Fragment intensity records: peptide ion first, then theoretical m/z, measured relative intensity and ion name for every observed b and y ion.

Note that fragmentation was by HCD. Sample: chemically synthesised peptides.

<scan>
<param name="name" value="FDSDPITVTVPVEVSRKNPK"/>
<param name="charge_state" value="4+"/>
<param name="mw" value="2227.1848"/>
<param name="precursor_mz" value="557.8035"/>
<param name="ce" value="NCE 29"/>
<masses>147.113 244.166 263.103 358.208 385.228 465.162 479.277 528.812 562.214 577.338 588.684 626.872 675.298 677.396 726.930 776.346 777.454 875.415 957.548 1153.669</masses>
<heights>8 6 7 2 8 9 2 4 15 100 2 15 9 44 15 5 24 2 1 4</heights>
<label>"y1" "y2" "b2" "y3" "y10^3+" "b4" "y8^2+" "y9^2+" "b5" "y10^2+" "y16^3+" "y11^2+" "b6" "y12^2+" "y13^2+" "b7" "y14^2+" "b8" "y8" "y10"</label>
</scan>

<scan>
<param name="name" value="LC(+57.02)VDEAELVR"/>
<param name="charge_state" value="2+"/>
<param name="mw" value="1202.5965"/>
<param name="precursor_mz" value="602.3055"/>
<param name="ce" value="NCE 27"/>
<masses>175.119 274.122 274.187 373.190 387.271 488.217 516.314 545.763 587.351 617.260 716.394 817.340 831.421 930.489 1090.520</masses>
<heights>5 59 3 8 5 3 7 21 14 1 15 1 62 100 10</heights>
<label>"y1" "b2" "y2" "b3" "y3" "b4" "y4" "y9^2+" "y5" "b5" "y6" "b7" "y7" "y8" "y9"</label>
</scan>

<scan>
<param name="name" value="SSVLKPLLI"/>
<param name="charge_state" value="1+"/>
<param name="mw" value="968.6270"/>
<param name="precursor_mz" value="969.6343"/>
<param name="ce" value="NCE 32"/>
<masses>175.071 245.186 274.140 387.224 455.323 515.319 583.418 612.372 696.502 725.456 838.540</masses>
<heights>5 9 100 35 23 4 17 11 4 11 16</heights>
<label>"b2" "y2" "b3" "b4" "y4" "b5" "y5" "b6" "y6" "b7" "b8"</label>
</scan>

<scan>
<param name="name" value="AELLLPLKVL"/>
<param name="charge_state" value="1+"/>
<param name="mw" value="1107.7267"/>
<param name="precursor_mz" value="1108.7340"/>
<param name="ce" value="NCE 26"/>
<masses>201.087 314.171 359.265 427.255 540.339 569.402 637.392 682.486 750.476 795.570 878.571 908.654 977.639</masses>
<heights>1 11 6 27 16 100 9 13 8 4 9 6 70</heights>
<label>"b2" "b3" "y3" "b4" "b5" "y5" "b6" "y6" "b7" "y7" "b8" "y8" "b9"</label>
</scan>

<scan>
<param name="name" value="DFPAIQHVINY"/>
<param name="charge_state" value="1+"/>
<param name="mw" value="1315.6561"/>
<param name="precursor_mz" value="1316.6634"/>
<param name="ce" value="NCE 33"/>
<masses>263.103 296.124 360.155 409.208 431.193 544.277 645.336 672.335 773.394 809.394 886.478 908.462 1021.547 1054.568 1135.589 1201.636</masses>
<heights>8 4 24 1 52 42 38 24 8 100 4 80 26 11 9 6</heights>
<label>"b2" "y2" "b3" "y3" "b4" "b5" "y5" "b6" "y6" "b7" "y7" "b8" "b9" "y9" "b10" "y10"</label>
</scan>

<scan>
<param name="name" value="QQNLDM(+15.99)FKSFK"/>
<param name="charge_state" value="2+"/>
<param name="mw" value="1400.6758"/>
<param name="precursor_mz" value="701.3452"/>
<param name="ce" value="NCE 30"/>
<masses>147.113 257.124 294.181 371.167 381.213 459.723 484.251 509.308 516.265 573.287 628.292 656.377 803.412 918.439 1021.477 1031.523 1145.566</masses>
<heights>54 41 40 12 100 4 6 28 11 21 21 27 54 94 5 27 71</heights>
<label>"y1" "b2" "y2" "b3" "y3" "y7^2+" "b4" "y4" "y8^2+" "y9^2+" "b10^2+" "y5" "y6" "y7" "b8" "y8" "y9"</label>
</scan>

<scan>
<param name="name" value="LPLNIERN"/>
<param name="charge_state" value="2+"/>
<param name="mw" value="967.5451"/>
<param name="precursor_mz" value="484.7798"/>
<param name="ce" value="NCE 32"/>
<masses>211.144 289.162 324.228 418.204 418.753 428.238 438.271 531.289 645.331 758.416 855.468</masses>
<heights>38 6 2 15 1 84 5 26 100 85 38</heights>
<label>"b2" "y2" "b3" "y3" "b7^2+" "y7^2+" "b4" "y4" "y5" "y6" "y7"</label>
</scan>

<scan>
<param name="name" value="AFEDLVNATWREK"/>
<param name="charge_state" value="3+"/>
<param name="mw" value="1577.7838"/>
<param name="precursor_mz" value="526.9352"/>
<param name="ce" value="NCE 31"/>
<masses>147.113 219.113 276.155 348.155 360.195 395.714 432.257 452.735 463.182 502.270 558.812 576.266 616.325 618.336 680.846 719.383 754.381 790.421 904.464 1003.532 1116.616 1231.643</masses>
<heights>3 28 2 1 1 3 5 12 2 18 23 1 48 12 100 20 17 17 45 12 2 1</heights>
<label>"y1" "b2" "y2" "b3" "y5^2+" "y6^2+" "y3" "y7^2+" "b4" "y8^2+" "y9^2+" "b5" "y10^2+" "y4" "y11^2+" "y5" "y12^2+" "y6" "y7" "y8" "y9" "y10"</label>
</scan>